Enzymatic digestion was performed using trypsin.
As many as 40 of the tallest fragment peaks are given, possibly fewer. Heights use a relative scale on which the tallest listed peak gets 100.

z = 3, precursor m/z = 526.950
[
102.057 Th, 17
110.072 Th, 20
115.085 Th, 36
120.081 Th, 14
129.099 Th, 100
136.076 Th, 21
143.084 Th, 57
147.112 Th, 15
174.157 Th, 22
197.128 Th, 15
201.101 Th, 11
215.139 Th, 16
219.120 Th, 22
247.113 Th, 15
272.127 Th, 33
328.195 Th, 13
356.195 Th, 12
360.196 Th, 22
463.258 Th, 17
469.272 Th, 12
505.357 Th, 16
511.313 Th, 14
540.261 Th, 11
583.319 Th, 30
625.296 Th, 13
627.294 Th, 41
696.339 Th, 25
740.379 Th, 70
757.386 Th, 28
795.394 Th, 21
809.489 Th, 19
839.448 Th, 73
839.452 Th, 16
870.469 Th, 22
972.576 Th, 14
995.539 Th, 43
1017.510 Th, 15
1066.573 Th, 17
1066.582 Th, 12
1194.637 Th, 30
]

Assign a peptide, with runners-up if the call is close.
1. AAEIGAAGVVLSNHGGR - 99%

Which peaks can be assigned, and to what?
| m/z | ion |
|---|---|
| 110.072 | imm H |
| 115.085 | a2+ |
| 272.127 | b3+ |
| 540.261 | y5+ |
| 627.294 | y6+ |
| 740.379 | y7+ |
| 839.448 | y8+ |
| 839.452 | b10+ |
| 995.539 | y10+ |
| 1066.573 | y11+ |
| 1194.637 | y13+ |

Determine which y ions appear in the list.
y5, y6, y7, y8, y10, y11 and y13.

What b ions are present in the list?
b3 and b10.

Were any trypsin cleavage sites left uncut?
No.